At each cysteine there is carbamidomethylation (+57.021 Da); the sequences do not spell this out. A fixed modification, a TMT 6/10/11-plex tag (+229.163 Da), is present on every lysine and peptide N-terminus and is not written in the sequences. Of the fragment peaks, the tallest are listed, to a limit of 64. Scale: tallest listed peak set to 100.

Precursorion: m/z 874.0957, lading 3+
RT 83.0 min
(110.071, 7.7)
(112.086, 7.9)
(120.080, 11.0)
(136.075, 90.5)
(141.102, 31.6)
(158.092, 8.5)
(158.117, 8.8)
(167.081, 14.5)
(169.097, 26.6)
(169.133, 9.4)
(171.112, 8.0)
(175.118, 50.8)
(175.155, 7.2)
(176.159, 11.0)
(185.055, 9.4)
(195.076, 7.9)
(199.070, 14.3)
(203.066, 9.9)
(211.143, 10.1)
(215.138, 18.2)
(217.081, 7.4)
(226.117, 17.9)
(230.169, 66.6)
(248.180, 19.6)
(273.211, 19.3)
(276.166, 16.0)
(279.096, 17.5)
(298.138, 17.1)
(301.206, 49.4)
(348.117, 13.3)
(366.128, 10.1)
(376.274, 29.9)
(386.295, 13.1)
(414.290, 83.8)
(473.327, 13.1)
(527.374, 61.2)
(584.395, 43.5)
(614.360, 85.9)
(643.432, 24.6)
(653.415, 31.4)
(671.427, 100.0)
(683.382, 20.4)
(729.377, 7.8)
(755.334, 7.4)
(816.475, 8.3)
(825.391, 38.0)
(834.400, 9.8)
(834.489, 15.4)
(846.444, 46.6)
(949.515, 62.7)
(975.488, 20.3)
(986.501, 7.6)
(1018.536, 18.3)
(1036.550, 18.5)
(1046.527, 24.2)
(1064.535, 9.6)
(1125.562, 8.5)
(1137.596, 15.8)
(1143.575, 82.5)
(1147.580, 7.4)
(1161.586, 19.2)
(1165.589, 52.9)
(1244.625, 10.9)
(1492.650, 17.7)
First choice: AILGSYDSELTPAEYS(+79.97)PQLTR
Assignment confidence: 99%
Lower-ranked matches: -
Mods: phosphorylation on S16
Chemical formula: C110[13C]4H180N26[15N]O41P
Monoisotopic mass: 2619.2672 Da
Precursor error: -0.7 ppm
Taxon: Homo sapiens
Interpreted peaks:
  175.12 y1
  276.17 y2
  614.36 y5
  301.21 b1
  414.29 b2
  527.37 b3
  584.40 b4
  671.43 b5
  834.49 b6
  949.52 b7
  1036.55 b8
  1165.59 b9
  158.09 y1-17
  683.38 y6-98
  846.44 y7-98
  975.49 y8-98
  1046.53 y9-98
  1143.58 y10-98
  1244.63 y11-98
  653.42 b5-18
  816.48 b6-18
  1018.54 b8-18
  1147.58 b9-18
  273.21 a1
  386.30 a2
  643.43 a5
  1137.60 a9
  141.10 PA-28 internal
  169.10 PA internal
  171.11 LG internal
  185.06 DS-18 internal
  199.07 SE-18 internal
  203.07 DS internal
  215.14 LT internal
  217.08 SE internal
  226.12 PQ internal
  279.10 YD internal
  298.14 PAE internal
  348.12 SYD-18 internal
  366.13 SYD internal
  112.09 imm. R-17
  136.08 imm. Y
  230.17 intact tag

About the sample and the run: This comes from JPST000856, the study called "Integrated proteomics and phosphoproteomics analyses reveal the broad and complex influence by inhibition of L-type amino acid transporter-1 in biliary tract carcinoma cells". Taxon: Homo sapiens. Conditions of this sample: strain: KKU-213; material: biliary tract cancer cells; extract: IMAC phosphopeptide enrichment. Peptides were produced with trypsin as the protease. Tandem mass spectra were obtained on Q Exactive.